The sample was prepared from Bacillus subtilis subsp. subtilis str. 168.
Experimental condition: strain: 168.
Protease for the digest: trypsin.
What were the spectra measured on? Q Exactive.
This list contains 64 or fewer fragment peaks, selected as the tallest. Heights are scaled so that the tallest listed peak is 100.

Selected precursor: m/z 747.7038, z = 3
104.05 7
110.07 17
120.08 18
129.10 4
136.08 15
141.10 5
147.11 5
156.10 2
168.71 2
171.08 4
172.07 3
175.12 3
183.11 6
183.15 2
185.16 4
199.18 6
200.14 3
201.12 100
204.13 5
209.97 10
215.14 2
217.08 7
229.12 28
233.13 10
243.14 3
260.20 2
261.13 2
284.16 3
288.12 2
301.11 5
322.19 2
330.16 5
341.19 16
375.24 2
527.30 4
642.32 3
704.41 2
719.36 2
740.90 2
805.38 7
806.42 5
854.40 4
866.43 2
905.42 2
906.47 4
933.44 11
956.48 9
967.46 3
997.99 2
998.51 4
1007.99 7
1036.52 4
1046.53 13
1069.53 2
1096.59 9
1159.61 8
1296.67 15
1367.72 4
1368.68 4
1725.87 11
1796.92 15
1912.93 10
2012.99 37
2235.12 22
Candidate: DLTDANMLAHLLQYDSVHGK
Confidence: 99%
Mass error: +0.0 ppm
Explained intensity: 68%
Cleavages seen: 17 of 19
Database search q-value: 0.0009
Protein match: Glyceraldehyde-3-phosphate dehydrogenase 1 (gapA, P09124)
Location: 34-53
Neutral mass: 2240.090 Da
Order not shown by the fragments: D1-L2, S16-V17
Ions assigned:
Imm-M	104.05
Imm-H	110.07
y1-H2O	129.10
Imm-Y	136.08
y1	147.11
a2	201.12
y2	204.13
int. LT	215.14
int. TD	217.08
b2	229.12
int. TDA	288.12
int. DAN	301.11
int. LAH	322.19
b3	330.16
y3	341.19
y5	527.30
y6	642.32
y13²⁺	740.90
y7	805.38
y14²⁺	806.42
y8	933.44
y17²⁺	956.48
y18-H2O²⁺	997.99
y9	1046.53
y10	1159.61
y11	1296.67
y12	1367.72
y15	1725.87
y16	1796.92
y18	2012.99